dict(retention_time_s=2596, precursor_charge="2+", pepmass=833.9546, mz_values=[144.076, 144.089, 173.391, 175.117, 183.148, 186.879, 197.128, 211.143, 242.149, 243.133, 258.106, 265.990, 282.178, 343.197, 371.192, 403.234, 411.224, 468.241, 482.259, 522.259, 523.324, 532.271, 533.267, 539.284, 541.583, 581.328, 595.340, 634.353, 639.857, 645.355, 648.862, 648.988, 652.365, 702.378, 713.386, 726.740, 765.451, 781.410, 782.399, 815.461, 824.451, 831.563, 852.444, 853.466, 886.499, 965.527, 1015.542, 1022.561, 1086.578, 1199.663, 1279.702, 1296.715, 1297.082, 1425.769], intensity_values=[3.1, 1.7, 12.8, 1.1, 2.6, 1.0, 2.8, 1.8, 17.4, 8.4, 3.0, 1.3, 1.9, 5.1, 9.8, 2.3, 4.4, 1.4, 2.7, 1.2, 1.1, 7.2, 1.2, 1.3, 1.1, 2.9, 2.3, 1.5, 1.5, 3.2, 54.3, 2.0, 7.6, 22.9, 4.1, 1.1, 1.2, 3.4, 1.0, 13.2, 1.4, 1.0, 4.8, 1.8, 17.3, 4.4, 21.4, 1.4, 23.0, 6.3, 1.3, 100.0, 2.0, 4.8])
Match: GALEPLAEALGIEVER (0.99)
PTMs: none | Molecular formula: C73H123N19O25 | Monoisotopic mass: 1665.8938 Da | Mass error: +0.5 ppm | Cleavages seen: 12 of 15 | Source protein: Acetophenone carboxylase gamma subunit (apc3, A0A0D8FV97) | Organism: Ferrimicrobium acidiphilum
Fragment annotation: 1296.72 is y_12; 648.86 is y_12^2; 1086.58 is y_10; 702.38 is y_6; 1015.54 is y_9; 242.15 is b_3; 886.50 is y_8; 815.46 is y_7; 371.19 is b_4; 243.13 is int(LE); 652.37 is b_7; 532.27 is y_4; 1199.66 is y_11; 343.20 is a_4; 852.44 is b_9; 1425.77 is y_13; 411.22 is int(ALEP); 965.53 is b_10; 713.39 is y_13^2; 781.41 is b_8; 645.36 is y_5; 581.33 is b_6; 482.26 is int(PLAEA); 183.15 is int(PL-CO); 403.23 is y_3; 595.34 is int(PLAEAL); 282.18 is int(PLA); 211.14 is int(PL); 639.86 is y_12-H2O^2; 634.35 is b_7-H2O; 468.24 is b_5; 824.45 is a_9; 1022.56 is b_11; 1279.70 is y_12-NH3; 175.12 is y_1

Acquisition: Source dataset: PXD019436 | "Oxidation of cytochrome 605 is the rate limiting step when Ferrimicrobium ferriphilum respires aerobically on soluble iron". The origin of the sample is Ferrimicrobium acidiphilum DSM 19497. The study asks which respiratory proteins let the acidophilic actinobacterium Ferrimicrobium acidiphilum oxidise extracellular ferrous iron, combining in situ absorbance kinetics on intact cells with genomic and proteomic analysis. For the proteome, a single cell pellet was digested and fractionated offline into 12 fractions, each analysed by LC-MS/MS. Recorded for this sample: run type: fraction series; strain: DSM 19497; material: cells; fraction: basic reverse phase fraction 11. Protein digestion was performed with trypsin. Instrument = Orbitrap Fusion; fragmentation = HCD.